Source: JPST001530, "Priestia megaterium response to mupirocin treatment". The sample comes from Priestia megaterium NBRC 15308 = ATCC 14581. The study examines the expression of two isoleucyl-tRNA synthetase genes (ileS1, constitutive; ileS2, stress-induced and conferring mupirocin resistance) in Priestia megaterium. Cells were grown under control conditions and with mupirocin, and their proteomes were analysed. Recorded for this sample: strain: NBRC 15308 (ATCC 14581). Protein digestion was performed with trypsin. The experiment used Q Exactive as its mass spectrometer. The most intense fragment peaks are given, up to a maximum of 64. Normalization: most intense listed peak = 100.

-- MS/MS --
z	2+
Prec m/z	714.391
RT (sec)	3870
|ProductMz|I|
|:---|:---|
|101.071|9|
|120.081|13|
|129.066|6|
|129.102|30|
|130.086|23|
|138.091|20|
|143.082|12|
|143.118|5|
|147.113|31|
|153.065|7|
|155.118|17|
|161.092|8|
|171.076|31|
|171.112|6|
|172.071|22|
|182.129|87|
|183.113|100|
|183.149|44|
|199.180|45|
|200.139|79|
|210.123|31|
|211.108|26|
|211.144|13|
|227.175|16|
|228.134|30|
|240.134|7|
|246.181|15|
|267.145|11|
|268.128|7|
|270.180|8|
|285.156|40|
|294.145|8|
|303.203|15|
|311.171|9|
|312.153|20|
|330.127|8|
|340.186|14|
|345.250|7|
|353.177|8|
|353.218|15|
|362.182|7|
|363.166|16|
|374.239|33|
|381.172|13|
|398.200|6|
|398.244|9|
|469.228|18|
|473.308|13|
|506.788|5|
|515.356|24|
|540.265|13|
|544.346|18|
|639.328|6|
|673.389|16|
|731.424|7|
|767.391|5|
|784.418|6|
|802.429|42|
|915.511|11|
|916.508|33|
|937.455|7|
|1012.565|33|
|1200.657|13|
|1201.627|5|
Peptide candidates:
#1 QVTSPIEEAVAGVK 99%
Formula: C62H106N16O22; Share of listed intensity explained: 45%; Cleavages seen: 11 of 13; Neutral mass: 1426.767 Da
Identified fragments: 101.071 -> a1+; 129.102 -> y1-H2O+; 130.086 -> y1-NH3+; 147.113 -> y1+; 200.139 -> a2+; 210.123 -> b2-H2O+; 211.108 -> b2-NH3+; 228.134 -> b2+; 246.181 -> y2+; 303.203 -> y3+; 311.171 -> b3-H2O+; 312.153 -> b3-NH3+; 330.127 -> internal EEA; 340.186 -> internal PIE; 374.239 -> y4+; 398.200 -> b4-H2O+; 469.228 -> internal PIEE; 473.308 -> y5+; 506.788 -> y10++; 540.265 -> internal PIEEA; 544.346 -> y6+; 673.389 -> y7+; 784.418 -> y8-H2O+; 802.429 -> y8+; 915.511 -> y9+; 937.455 -> b9-H2O+; 1012.565 -> y10+; 1200.657 -> y12+
Further peaks fit a co-eluting peptide: ILNGIGQTDGLVVK, 2+, precursor 713.92. Ions: 227.175 -> b2+; 345.250 -> y3+; 515.356 -> y5+; 731.424 -> y7+; 916.508 -> y9+